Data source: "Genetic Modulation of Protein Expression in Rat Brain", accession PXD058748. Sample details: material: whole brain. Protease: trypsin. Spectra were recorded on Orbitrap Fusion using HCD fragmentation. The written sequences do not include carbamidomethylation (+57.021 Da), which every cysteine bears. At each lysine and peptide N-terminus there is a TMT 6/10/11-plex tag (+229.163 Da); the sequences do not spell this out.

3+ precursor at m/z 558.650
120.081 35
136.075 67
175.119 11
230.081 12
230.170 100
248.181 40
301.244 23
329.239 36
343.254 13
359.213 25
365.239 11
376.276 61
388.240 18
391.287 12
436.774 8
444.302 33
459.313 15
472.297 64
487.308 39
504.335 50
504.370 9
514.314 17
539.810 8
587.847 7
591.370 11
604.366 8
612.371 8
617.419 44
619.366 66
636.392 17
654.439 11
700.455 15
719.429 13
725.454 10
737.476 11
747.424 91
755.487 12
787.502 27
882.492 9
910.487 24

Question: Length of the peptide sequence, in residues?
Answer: Residues: 9.

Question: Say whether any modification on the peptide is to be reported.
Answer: Yes; oxidation on M6.

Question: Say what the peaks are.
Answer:
376.276 → y1
504.335 → y2
617.419 → y3
359.213 → b1
472.297 → b2
619.366 → b3
747.424 → b4
910.487 → b5
487.308 → y2-NH3
700.455 → y4-CH4SO
444.302 → a2
591.370 → a3
719.429 → a4
882.492 → a5
120.081 → imm. F
136.075 → imm. Y
230.170 → cleaved tag

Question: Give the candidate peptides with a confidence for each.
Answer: ELFQYM[Oxidation]LQK
Probability: 99%